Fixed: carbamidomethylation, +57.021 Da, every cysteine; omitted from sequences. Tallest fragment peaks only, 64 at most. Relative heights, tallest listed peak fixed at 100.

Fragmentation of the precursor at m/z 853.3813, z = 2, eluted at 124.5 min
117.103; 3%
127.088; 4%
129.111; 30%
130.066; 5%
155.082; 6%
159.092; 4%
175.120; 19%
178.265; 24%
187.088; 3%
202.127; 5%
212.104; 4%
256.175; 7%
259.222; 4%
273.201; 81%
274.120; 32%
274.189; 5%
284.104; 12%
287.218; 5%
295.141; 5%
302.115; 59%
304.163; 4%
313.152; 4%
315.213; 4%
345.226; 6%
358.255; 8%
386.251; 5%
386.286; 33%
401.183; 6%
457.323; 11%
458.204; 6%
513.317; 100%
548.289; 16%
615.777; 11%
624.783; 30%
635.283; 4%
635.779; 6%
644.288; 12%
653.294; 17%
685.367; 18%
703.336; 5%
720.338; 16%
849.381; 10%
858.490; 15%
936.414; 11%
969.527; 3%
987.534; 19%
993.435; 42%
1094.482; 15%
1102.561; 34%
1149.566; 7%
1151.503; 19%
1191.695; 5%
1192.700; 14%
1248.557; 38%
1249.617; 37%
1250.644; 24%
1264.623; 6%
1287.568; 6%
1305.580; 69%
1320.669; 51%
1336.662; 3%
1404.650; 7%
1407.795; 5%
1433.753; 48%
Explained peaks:
y1+	175.120
y2+	304.163
y4+	548.289
y6+	720.338
y7+	849.381
y8+	936.414
y9+	993.435
y10+	1094.482
y11+	1151.503
y12+	1248.557
y12++	624.783
y13+	1305.580
y13++	653.294
y14+	1404.650
b2+	302.115
b3+	401.183
b4+	458.204
y12-H2O++	615.777
y13-H2O+	1287.568
y13-H2O++	644.288
b2-H2O+	284.104
a2+	274.120
internal GP-CO	127.088
internal GP	155.082
internal GPG	212.104
internal GPGT	313.152
imm W	159.092
Sequence: DWVGPGTGSEGDMLER
Confidence in the match: high, 99%
PTMs: none
Chemical formula: C71H108N20O27S
Calculated monoisotopic mass: 1704.7413 Da
Mass error: +3.9 ppm
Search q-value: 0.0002
From protein: Nicotinate-nucleotide--dimethylbenzimidazole phosphoribosyltransferase (cobT, Q2K7G6)
Measured neutral mass: 1704.748 Da
Stretches of unproven order: D1-W2, G11-D12, M13-L14

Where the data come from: In terms of species, the sample is from Rhizobium etli CFN 42. Sample details: strain: CFN42; material: bacteroids from root nodules; setting: symbiosis with Phaseolus vulgaris; time: 18 days post-inoculation. Enzymatic digestion was performed using trypsin. Which instrument and fragmentation? LTQ and HCD.